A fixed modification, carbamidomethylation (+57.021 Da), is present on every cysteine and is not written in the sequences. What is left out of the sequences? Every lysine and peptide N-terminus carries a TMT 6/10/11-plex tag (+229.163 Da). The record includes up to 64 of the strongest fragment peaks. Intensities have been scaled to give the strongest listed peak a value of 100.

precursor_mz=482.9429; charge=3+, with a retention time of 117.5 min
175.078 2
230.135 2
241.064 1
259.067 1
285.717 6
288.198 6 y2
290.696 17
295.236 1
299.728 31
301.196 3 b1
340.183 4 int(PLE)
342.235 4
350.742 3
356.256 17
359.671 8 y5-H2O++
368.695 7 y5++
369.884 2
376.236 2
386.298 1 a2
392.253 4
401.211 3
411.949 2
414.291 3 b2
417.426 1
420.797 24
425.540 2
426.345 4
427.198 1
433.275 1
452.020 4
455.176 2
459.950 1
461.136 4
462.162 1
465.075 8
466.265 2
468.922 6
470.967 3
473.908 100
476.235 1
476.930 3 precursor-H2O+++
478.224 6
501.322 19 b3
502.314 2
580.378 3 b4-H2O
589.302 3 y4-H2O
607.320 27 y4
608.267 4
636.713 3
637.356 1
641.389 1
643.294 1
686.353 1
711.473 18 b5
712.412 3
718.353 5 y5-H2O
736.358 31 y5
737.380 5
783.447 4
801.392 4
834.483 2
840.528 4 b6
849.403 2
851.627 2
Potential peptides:
1. ALSPLEEW[Trp->Kynurenin]LR | highly likely
Modified residues: oxidation to kynurenine on W8
Chemical formula: C63[13C]4H108N15[15N]O19
Error: -0.9 ppm
Backbone bonds with an ion: 6 of 9
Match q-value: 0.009
Taxon: Homo sapiens
Neutral mass: 1445.807 Da
Residues the ladder does not order: P4-L5, E7-W8, L9-R10

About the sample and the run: The biological material was derived from Homo sapiens. Sample conditions: fraction: 17. The protease here was trypsin. Acquisition: CID on Orbitrap Fusion Lumos.